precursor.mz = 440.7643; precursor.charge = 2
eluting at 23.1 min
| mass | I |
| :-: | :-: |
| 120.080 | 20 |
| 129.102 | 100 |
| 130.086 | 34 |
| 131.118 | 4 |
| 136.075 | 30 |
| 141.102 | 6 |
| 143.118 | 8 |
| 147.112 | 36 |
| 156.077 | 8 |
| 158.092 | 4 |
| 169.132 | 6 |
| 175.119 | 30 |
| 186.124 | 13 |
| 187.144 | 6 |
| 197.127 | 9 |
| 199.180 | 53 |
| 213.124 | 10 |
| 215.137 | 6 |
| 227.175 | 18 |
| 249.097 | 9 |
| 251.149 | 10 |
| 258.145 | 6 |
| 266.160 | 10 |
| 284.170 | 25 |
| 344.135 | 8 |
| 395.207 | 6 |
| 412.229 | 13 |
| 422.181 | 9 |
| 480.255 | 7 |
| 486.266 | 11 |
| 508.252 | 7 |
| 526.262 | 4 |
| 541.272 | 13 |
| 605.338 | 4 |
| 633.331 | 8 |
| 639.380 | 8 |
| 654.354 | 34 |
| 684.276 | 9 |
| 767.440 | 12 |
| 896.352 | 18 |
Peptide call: LLLEQHK
Conf.: 0.99
Mods: none
Calculated monoisotopic mass: 879.5178 Da
Explained intensity: 57%
Bonds covered: 6 of 6
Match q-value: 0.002
From protein: Ankyrin repeat domain-containing protein 16 (Ankrd16, A2AS55)
Position in protein: 223-229
Observed mass: 879.514 Da
Order not shown by the fragments: none
Peak identities: 129.102 = y1-H2O | 130.086 = y1-NH3 | 147.112 = y1 | 199.180 = a2 | 227.175 = b2 | 266.160 = y2-H2O | 284.170 = y2 | 395.207 = y3-NH3 | 412.229 = y3 | 508.252 = int(LEQH) | 541.272 = y4 | 654.354 = y5 | 767.440 = y6
Looks chimeric with: KLGKPDFDC[Carbamidomethyl]SR (3+), giving 175.119 = y1 | 422.181 = y3 | 639.380 = b6 | 684.276 = y5 | 896.352 = y7

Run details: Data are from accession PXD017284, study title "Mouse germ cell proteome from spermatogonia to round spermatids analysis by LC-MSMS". Species: Mus musculus. Sample conditions: material: male germ cells; fraction: fraction 3. Enzyme: trypsin. Mass spectrometer: Q Exactive HF. Fragmentation method: HCD.